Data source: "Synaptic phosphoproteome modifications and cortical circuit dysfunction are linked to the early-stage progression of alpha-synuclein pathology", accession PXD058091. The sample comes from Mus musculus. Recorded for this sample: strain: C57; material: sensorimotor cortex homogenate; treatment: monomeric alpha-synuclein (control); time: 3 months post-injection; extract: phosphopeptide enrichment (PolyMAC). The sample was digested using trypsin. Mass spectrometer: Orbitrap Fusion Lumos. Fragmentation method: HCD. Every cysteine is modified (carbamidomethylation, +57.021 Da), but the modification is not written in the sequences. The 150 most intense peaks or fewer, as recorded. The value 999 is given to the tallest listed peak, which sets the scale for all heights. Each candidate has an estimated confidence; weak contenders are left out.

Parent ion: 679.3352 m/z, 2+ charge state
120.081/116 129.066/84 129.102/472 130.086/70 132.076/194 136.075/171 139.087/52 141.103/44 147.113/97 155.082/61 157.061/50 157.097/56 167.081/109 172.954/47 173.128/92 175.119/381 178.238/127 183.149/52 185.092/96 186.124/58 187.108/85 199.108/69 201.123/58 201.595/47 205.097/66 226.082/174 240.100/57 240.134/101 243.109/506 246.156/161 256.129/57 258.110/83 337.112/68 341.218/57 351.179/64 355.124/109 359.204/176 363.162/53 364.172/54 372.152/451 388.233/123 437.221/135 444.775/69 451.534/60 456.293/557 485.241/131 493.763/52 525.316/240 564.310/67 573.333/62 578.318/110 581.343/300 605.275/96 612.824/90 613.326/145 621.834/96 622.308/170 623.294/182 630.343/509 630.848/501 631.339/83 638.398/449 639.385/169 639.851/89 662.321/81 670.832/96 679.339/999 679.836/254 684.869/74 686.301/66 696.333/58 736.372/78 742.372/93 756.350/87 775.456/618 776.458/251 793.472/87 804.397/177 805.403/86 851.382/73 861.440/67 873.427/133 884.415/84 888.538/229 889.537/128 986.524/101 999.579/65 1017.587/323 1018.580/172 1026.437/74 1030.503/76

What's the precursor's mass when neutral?
A neutral mass of 1356.656 Da follows from (m/z − 1.00728) × 2.

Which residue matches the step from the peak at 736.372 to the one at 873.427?
The residue matching the gap of 137.055 is histidine (H), residue mass 137.059.

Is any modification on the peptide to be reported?
Yes. Reportable: phosphorylation on S7.

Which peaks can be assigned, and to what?
* 679.339 = parent++
* 775.456 = y7-H3PO4
* 456.293 = y4
* 630.343 = parent-H3PO4++
* 243.109 = b2
* 630.848 = parent-H3PO4++ isotope
* 372.152 = b3
* 638.398 = y6-H3PO4
* 175.119 = y1
* 1017.587 = y9-H3PO4
* 679.836 = parent++ isotope
* 776.458 = y7-H3PO4 isotope
* 525.316 = y5-H3PO4
* 888.538 = y8-H3PO4
* 623.294 = y5
* 804.397 = b7-H3PO4
* 226.082 = b2-NH3
* 622.308 = y10++
* 246.156 = y2
* 437.221 = y7++
* 873.427 = y7
* 485.241 = b4
* 889.537 = y8-H3PO4 isotope
* 388.233 = y7-H3PO4++
* 355.124 = b3-NH3
* 986.524 = y8
* 670.832 = parent-NH3++
* 605.275 = b5-NH3
* 805.403 = b7-H3PO4 isotope
* 258.110 = int. QE
* 736.372 = y6
* 444.775 = y8-H3PO4++
* 573.333 = y10-H3PO4++
* 240.100 = int. QE-H2O
* 493.763 = y8++

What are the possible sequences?
NQEIHLS(ph)PIAR [high, 99%]

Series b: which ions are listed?
b2, b3 and b4.

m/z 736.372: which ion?
m/z 736.372: y6, the last 6 residues (LSPIAR), charge 1+.

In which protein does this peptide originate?
Receptor-type tyrosine-protein phosphatase R (Ptprr, Q62132), residues 265 to 275.

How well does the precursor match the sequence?
The m/z calculates to 679.3348, so the error is +0.5 ppm.